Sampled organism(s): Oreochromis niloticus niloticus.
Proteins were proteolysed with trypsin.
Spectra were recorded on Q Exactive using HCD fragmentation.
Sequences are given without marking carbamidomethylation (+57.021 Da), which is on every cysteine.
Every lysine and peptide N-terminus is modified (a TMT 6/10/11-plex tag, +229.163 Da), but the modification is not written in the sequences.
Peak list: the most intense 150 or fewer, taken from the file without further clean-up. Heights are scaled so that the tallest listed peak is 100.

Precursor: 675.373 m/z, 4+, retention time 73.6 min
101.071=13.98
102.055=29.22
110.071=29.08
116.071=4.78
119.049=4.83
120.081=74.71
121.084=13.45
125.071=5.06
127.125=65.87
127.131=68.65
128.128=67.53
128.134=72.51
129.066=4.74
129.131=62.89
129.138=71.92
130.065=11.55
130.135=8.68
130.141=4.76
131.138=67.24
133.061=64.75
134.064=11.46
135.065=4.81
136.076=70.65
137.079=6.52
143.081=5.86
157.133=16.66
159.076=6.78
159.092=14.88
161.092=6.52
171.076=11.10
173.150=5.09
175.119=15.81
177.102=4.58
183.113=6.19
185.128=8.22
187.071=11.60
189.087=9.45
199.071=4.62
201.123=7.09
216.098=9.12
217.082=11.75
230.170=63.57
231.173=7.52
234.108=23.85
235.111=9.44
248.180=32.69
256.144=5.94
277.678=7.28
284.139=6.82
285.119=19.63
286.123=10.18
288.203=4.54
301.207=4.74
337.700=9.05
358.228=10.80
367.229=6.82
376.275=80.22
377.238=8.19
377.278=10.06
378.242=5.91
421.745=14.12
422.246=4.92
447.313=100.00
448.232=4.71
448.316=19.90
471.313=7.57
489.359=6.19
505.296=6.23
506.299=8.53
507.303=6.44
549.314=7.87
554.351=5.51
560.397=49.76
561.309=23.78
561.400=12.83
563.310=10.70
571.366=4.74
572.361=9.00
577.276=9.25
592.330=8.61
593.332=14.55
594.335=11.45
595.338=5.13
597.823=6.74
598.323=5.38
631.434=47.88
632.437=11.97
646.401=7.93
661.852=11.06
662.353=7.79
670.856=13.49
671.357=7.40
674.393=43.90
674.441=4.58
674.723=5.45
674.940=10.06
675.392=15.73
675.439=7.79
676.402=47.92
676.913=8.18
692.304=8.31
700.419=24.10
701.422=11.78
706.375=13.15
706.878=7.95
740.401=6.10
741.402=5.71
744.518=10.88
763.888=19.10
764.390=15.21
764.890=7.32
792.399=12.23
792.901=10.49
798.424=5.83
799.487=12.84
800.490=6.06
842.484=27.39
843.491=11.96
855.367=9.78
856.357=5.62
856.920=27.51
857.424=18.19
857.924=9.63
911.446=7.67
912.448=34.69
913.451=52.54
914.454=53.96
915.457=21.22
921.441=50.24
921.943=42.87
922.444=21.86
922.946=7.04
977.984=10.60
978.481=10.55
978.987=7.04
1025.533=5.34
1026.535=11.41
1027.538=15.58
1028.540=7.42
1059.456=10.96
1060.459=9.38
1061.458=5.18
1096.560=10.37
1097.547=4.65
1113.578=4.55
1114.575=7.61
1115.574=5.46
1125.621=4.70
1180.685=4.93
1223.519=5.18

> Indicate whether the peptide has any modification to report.
No.

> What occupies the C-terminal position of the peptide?
K, that is, lysine.

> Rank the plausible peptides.
1. HGHLPAPWSQADGEELLALAK, 99%

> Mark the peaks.
immonium Q (101.071), immonium E (102.055), immonium H (110.071), tag reporter (127.125), tag reporter (127.131), tag reporter (128.128), tag reporter (128.134), tag reporter (129.131), tag reporter (129.138), tag reporter (130.135), tag reporter (130.141), tag reporter (131.138), immonium W (159.092), whole tag (230.170), whole tag 13C (231.173), b4^2 (337.700), b1 (367.229), y1 (376.275), y1 13C (377.278), b6^2 (421.745), b6^2 13C (422.246), y2 (447.313), y2 13C (448.316), y3 (560.397), b3 (561.309), y3 13C (561.400), b8^2 (563.310), b9-H2O^2 (597.823), b9-H2O^2 13C (598.323), y4 (631.434), y4 13C (632.437), b10-H2O^2 (661.852), b10-H2O^2 13C (662.353), b10^2 (670.856), b10^2 13C (671.357), b11^2 (706.375), b11^2 13C (706.878), y5 (744.518), b12^2 (763.888), b12^2 13C (764.390), b12^2 13C2 (764.890), b13^2 (792.399), b13^2 13C (792.901), b6 (842.484), b6 13C (843.491), b14^2 (856.920), b14^2 13C (857.424), b14^2 13C2 (857.924), b15^2 (921.441), b15^2 13C (921.943), b15^2 13C2 (922.444), b15^2 13C3 (922.946), b16^2 (977.984), b16^2 13C (978.481), b16^2 13C2 (978.987), b8 (1125.621)